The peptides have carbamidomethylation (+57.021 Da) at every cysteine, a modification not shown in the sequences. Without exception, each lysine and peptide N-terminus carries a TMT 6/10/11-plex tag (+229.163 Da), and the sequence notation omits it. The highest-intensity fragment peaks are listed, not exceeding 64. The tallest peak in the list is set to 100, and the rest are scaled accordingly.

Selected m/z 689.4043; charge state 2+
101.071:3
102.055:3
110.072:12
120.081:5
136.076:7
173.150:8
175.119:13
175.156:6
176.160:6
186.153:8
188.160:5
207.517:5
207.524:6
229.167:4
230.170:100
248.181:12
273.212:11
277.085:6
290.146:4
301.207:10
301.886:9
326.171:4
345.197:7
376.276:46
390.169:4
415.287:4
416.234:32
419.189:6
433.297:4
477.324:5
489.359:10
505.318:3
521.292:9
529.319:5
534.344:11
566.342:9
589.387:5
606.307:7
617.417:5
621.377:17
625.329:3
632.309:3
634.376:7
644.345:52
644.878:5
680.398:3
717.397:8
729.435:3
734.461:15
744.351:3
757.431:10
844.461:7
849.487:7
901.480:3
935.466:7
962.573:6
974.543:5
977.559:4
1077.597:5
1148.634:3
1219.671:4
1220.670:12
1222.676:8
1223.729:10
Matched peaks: 376.276 y1; 477.324 y2; 534.344 y3; 621.377 y4; 734.461 y5; 849.487 y6; 962.573 y7; 1077.597 y8; 301.207 b1; 416.234 b2; 529.319 b3; 644.345 b4; 757.431 b5; 844.461 b6; 901.480 b7; 273.212 a1; 729.435 a5; 680.398 p-H2O++; 230.170 cleaved tag
Assignment: ADLDISGTK
Probability correct: 0.99
PTMs: only the fixed ones; Chemical formula: C54[13C]8H106N12[15N]2O20; Calculated monoisotopic mass: 1376.7917 Da; Bond coverage: 8 of 8; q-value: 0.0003; Stretches of unproven order: none
Apparently also in the isolation window: AGYIPIDEDR (2+, m/z 689.37): 175.119 y1; 290.146 y2; 419.189 y3; 521.292 b3; 634.376 b4; 744.351 y6

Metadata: The sample was obtained from Mus musculus. The sample: material: heart; mixed conditions: sexes and strains or genotypes in one TMT set; fraction: 3. Proteolysis was carried out with trypsin. The mass spectrometer used was Q Exactive HF, with HCD as the fragmentation method.